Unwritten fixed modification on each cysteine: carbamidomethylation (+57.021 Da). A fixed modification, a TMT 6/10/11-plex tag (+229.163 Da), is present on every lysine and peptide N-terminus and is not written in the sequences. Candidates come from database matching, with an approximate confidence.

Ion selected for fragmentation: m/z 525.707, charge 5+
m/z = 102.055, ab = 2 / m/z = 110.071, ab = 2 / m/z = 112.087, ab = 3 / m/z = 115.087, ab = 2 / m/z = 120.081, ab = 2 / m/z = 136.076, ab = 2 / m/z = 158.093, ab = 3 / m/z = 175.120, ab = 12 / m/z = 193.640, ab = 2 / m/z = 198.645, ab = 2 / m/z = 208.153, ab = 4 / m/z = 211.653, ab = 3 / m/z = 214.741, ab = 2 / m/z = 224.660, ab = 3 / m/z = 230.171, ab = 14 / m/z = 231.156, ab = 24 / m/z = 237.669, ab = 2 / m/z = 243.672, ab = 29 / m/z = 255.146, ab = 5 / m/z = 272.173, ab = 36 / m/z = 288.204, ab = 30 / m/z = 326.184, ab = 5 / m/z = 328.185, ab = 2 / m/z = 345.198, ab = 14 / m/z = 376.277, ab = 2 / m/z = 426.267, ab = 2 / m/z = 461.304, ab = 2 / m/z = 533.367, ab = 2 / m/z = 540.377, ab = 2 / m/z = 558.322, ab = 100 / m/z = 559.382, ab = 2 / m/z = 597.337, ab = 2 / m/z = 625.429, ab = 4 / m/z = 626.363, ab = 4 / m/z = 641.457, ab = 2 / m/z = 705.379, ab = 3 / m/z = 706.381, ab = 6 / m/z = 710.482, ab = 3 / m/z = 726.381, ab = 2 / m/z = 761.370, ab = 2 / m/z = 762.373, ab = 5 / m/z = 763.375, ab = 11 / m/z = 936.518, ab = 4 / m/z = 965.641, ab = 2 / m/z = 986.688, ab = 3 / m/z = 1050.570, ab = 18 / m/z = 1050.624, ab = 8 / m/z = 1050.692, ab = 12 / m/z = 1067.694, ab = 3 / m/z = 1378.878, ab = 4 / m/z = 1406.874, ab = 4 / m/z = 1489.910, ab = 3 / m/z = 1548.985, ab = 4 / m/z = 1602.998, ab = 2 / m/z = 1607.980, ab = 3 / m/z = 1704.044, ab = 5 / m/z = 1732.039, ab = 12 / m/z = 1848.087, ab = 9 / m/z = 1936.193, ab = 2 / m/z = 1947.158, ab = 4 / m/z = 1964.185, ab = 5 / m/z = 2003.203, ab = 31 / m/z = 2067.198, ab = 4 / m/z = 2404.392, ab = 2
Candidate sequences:
* RGN(+0.98)GLIKVNGRPLEM(+15.99)IEPR (moderate)
Observed mass: 2623.499 Da
Fragment assignments: 102.06 -> immonium E, 112.09 -> immonium R-NH3, 158.09 -> y(1)-NH3, 175.12 -> y(1), 193.64 -> b(1)++, 230.17 -> whole tag, 255.15 -> y(2)-NH3, 272.17 -> y(2), 426.27 -> b(2)-NH3, 558.32 -> b(3), 597.34 -> b(4)-H2O, 641.46 -> internal GLIK, 726.38 -> y(6)-CH4SO, 936.52 -> y(8)-CH4SO, 1607.98 -> b(11)-NH3, 1704.04 -> b(12)-H2O, 1936.19 -> a(14), 1947.16 -> b(14)-NH3, 1964.19 -> b(14), 2003.20 -> y(16)-CH4SO, 2067.20 -> y(16)

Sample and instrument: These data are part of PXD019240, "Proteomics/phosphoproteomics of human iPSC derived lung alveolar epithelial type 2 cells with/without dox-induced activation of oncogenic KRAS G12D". Material from Homo sapiens was analysed. Protease for the digest: trypsin. Data were collected on Q Exactive HF-X. Processing: isotope clusters collapsed and converted to charge 1; other peaks left as measured.